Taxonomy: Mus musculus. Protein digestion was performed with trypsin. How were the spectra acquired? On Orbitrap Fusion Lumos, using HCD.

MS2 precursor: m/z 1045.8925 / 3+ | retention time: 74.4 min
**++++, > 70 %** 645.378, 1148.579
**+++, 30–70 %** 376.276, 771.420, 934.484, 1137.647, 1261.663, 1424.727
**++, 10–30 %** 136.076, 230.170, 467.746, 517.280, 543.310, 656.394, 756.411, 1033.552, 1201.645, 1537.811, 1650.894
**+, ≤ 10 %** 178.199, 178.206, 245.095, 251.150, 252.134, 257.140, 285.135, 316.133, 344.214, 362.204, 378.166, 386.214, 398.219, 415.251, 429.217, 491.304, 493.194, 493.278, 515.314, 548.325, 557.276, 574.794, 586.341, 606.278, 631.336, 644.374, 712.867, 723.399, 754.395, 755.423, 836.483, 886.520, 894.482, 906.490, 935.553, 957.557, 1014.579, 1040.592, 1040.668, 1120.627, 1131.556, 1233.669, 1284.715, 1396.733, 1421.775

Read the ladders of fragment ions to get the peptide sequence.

Precursor m/z 1045.8925, charge 3+, neutral mass 3134.656 Da.

Reading from the C-terminal end, the y series starts at water plus a proton (19.018):
y1 376.276: +357.258 = K(+229.16)
y2 491.304: +115.028 = D
y3 548.325: +57.021 = G
y4 645.378: +97.053 = P
y6 886.520: +241.142 = tentatively L/I + Q, order unknown
y7 957.557: +71.037 = A
y9 1201.645: +244.088 = tentatively D + E, or M(+15.99) + P, order unknown
How far from the last y ion to MH+? 1934.02 = a gap (residues unknown)

b ladder, starting at 1.007 for a proton, read from the N-terminus:
b1 344.214: +343.207 = N with the terminal +229.16
b2 415.251: +71.037 = A
b3 543.310: +128.059 = Q
b4 656.394: +113.084 = L/I
b5 771.420: +115.026 = D
b6 934.484: +163.064 = Y
b7 1033.552: +99.068 = V
b8 1148.579: +115.027 = D
b9 1261.663: +113.084 = L/I
b10 1424.727: +163.064 = Y
b11 1537.811: +113.084 = L/I
b12 1650.894: +113.083 = L/I

From b 1650.894, y 1201.645 and the neutral mass: 284.13 = tentatively F + H, order unknown

Together the steps give [+229.1629]-NAQLDYVDLYLL[284.13][244.088]A[241.142]PGDK[+229.1629], with each open stretch written as its mass. L = Leu or Ile.

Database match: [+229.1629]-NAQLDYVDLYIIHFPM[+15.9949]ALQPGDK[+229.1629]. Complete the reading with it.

284.13 = HF (calculated 284.127)
244.088 = PM[+15.9949] (calculated 244.088)
241.142 = LQ (calculated 241.143)
Total: 3134.652 Da calculated, 3134.656 Da from the precursor.

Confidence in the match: almost certain, 99%
Fragment assignments:
- 136.076: immonium Y
- 230.170: intact tag
- 245.095: PM[+15.9949] internal
- 251.150: IH internal
- 257.140: HF-CO internal
- 285.135: HF internal
- 316.133: PM[+15.9949]A internal
- 344.214: b1+
- 376.276: y1+
- 378.166: DYV internal
- 398.219: IHF internal
- 415.251: b2+
- 429.217: PM[+15.9949]AL internal
- 491.304: y2+
- 493.194: DYVD internal
- 515.314: a3+
- 543.310: b3+
- 548.325: y3+
- 557.276: PM[+15.9949]ALQ internal
- 645.378: y4+
- 656.394: b4+
- 754.395: b5-NH3+
- 755.423: y5-H2O+
- 756.411: y5-NH3+
- 771.420: b5+
- 886.520: y6+
- 894.482: b13++
- 906.490: a6+
- 934.484: b6+
- 957.557: y7+
- 1033.552: b7+
- 1040.592: y8-CH4SO+
- 1131.556: b8-NH3+
- 1137.647: y9-CH4SO+
- 1148.579: b8+
- 1201.645: y9+
- 1233.669: a9+
- 1261.663: b9+
- 1284.715: y10-CH4SO+
- 1396.733: y22++
- 1421.775: y11-CH4SO+
- 1424.727: b10+
- 1537.811: b11+
- 1650.894: b12+